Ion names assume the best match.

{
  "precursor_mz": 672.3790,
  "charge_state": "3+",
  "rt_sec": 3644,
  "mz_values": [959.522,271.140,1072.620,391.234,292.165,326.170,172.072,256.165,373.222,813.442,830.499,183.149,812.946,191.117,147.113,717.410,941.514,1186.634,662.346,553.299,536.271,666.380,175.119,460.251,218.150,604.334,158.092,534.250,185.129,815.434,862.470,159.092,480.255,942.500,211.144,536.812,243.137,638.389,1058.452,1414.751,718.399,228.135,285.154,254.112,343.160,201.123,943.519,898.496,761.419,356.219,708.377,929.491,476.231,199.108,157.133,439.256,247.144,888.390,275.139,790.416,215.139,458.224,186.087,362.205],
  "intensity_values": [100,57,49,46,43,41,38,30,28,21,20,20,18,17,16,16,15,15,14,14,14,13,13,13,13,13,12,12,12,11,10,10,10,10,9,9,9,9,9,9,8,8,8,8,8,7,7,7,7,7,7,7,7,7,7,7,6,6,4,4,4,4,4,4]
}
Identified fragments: y9 at 959.52; y10 at 1072.62; b3 at 391.23; b2 at 292.17; int(PLD) at 326.17; b3-18 at 373.22; y15(2+)+i at 813.44; int(PL-28) at 183.15; y15(2+) at 812.95; y1 at 147.11; y9-18 at 941.51; y11 at 1186.63; y6 at 662.35; int(PLDLN) at 553.30; precursor-18(3+) at 666.38; y5 at 534.25; y8 at 862.47; y9(2+) at 480.26; y9-17 at 942.50; int(PL) at 211.14; y10(2+) at 536.81; y13 at 1414.75; int(LN) at 228.14; int(DLN) at 343.16; int(TV) at 201.12; b8 at 943.52; y7 at 761.42; int(PT) at 199.11; int(PLDL) at 439.26; b2-17 at 275.14; y3 at 362.21
Peptide: YKVPLDLNLPTVKGDNTK
Assignment confidence: 99%
Lower-ranked matches: none close
PTMs: none | Chemical formula: C91H151N23O28 | Theoretical neutral mass: 2014.1099 Da | Precursor mass error: +2.6 ppm | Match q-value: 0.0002 | Source protein: Maltase (DPMN_083432, A0A9D3Y8W0) | Neutral mass: 2014.115 Da
Probably co-isolated: NGVLEIIKEEAK [z=2] - b2 at 172.07; y2 at 218.15; b3 at 271.14; y4 at 476.23; y5 at 604.33; y6 at 717.41; y7 at 830.50

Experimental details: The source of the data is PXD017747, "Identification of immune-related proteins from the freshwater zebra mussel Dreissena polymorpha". Organism of origin: Dreissena polymorpha. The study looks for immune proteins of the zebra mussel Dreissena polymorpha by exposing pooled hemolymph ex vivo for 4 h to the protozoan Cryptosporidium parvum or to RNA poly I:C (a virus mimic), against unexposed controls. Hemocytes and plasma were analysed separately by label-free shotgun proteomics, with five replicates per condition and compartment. The protease used was trypsin. The spectra were recorded on Q Exactive HF.